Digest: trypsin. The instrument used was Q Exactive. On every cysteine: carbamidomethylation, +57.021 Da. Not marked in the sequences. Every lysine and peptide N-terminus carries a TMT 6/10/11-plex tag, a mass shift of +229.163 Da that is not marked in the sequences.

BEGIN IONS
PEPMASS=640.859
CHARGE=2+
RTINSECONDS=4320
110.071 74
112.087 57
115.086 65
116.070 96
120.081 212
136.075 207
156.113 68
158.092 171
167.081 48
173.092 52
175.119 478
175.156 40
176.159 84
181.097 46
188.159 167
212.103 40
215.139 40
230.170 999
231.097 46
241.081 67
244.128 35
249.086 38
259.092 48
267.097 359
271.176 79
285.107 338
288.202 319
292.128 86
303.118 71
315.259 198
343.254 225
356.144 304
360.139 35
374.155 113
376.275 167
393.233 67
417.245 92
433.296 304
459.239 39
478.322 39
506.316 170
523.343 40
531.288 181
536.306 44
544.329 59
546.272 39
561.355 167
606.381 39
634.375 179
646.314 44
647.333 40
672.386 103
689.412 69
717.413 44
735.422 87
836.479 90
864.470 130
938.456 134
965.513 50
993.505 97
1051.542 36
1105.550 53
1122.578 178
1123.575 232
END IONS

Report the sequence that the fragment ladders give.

Given a precursor m/z of 640.859 and a charge of 2+, the neutral mass equals 1279.703 Da.

y ladder (C-terminus first), start = water + proton (19.018):
y1 175.119: +156.101 = R
y2 288.202: +113.083 = L/I
y3 417.245: +129.043 = E
y5 647.333: +230.088 = perhaps E + T (order unknown)
y7 938.456: +291.123 = perhaps Q + Y (order unknown)
The whole peptide (MH+) lies 342.25 above the last y ion, matching L/I with the terminal +229.16

With a proton (1.007) as the starting point, the b ladder from the N-terminus reads:
b1 343.254: +342.247 = L/I with the terminal +229.16
b2 506.316: +163.062 = Y
b3 634.375: +128.059 = Q
b4 735.422: +101.047 = T
b5 864.470: +129.048 = E
b6 993.505: +129.035 = E
Last b ion to whole peptide (MH+, less water): 269.20 = perhaps L/I + R (order unknown)

It matches IYQTEELR, which is 1279.698 Da by calculation. Telling L from I takes more than these masses.

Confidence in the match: fairly high, 90%
Fragment assignments: 112.087 R-17 immonium, 136.075 Y immonium, 158.092 y1-17, 175.119 y1, 230.170 cleaved tag, 271.176 y2-17, 288.202 y2, 315.259 a1, 343.254 b1, 360.139 int TEE, 417.245 y3, 478.322 a2, 506.316 b2, 606.381 a3, 634.375 b3, 647.333 y5, 717.413 b4-18, 735.422 b4, 864.470 b5, 938.456 y7, 965.513 a6, 993.505 b6